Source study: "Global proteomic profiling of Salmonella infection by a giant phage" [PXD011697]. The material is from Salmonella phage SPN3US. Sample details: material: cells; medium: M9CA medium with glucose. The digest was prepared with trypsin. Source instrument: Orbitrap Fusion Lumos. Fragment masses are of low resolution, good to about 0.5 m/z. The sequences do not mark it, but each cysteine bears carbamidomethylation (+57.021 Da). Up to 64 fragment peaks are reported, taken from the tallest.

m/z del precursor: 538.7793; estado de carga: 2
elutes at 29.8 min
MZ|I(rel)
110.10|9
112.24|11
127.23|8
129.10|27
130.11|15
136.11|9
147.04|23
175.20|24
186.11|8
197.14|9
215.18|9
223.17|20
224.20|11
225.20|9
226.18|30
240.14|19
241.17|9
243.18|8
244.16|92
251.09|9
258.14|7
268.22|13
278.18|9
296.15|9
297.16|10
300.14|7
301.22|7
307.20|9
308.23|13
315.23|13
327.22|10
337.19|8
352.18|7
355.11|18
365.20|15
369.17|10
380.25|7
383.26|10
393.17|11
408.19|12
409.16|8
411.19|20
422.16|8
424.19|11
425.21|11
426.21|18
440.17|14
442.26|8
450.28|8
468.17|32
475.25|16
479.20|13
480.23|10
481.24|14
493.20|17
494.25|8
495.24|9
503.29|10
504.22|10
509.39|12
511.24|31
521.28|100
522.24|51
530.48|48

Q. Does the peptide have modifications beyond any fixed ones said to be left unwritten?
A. No, none.

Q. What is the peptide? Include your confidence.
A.
#1 QRAEALTCK, probable, 95%

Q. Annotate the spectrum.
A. 147.04 = y1, 243.18 = b4^2+, 268.22 = b2-NH3, 307.20 = y2, 352.18 = y6-H2O^2+, 408.19 = y3, 468.17 = b4-NH3, 521.28 = y4

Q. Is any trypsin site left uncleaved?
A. 1 in total, after R2.